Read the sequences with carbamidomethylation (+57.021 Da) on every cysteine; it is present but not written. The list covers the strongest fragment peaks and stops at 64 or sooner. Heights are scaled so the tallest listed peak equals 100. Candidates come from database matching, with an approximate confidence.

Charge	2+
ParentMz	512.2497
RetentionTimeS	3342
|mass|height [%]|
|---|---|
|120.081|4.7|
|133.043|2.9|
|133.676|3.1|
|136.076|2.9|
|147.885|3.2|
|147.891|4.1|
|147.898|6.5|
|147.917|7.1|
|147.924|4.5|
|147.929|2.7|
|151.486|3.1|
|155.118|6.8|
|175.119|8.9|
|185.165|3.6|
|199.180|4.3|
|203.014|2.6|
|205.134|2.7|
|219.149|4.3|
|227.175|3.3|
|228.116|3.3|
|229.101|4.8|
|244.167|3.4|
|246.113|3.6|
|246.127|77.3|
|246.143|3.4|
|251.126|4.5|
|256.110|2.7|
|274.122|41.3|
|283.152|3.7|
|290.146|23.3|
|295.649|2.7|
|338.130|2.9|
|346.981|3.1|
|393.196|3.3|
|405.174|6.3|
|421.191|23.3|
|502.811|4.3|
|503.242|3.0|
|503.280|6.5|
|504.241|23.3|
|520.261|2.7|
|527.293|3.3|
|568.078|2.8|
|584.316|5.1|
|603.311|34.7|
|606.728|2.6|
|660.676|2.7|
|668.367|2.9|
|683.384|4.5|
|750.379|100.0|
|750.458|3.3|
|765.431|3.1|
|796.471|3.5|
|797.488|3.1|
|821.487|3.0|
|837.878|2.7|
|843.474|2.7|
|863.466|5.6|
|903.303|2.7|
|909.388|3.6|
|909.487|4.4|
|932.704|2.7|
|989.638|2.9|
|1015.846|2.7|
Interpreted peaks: y6 (750.379), a2 (246.127), b2 (274.122), y5 (603.311), y2 (290.146), b3 (421.191), y4 (504.241), y1 (175.119), y3 (405.174), y7 (863.466), F immonium (120.081), a3 (393.196), precursor-H2O++ (503.242), a1 (133.043), b4 (520.261), b2-H2O (256.110)
Best hit: CLFVVDDR
Reliability: 65%
Next best: CIFVVDDR, 35%
Neutral mass: 1022.485 Da

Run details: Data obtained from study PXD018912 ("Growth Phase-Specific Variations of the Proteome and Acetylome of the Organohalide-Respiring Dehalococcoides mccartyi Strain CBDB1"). The sample material stems from Dehalococcoides mccartyi CBDB1. The study examines how the proteome and the lysine acetylome of the organohalide-respiring bacterium Dehalococcoides mccartyi strain CBDB1 change across growth phases when it grows on 1,2,3-trichlorobenzene. Triplicate cultures were harvested in exponential and stationary phase. A second experiment also covered the inoculum and a control culture without electron acceptor, alongside transcript quantification of reductive dehalogenase genes. Experimental condition: strain: CBDB1; material: cells; medium: carbonate-buffered synthetic medium with acetate, hydrogen and 1,2,3-trichlorobenzene. Protease used: trypsin.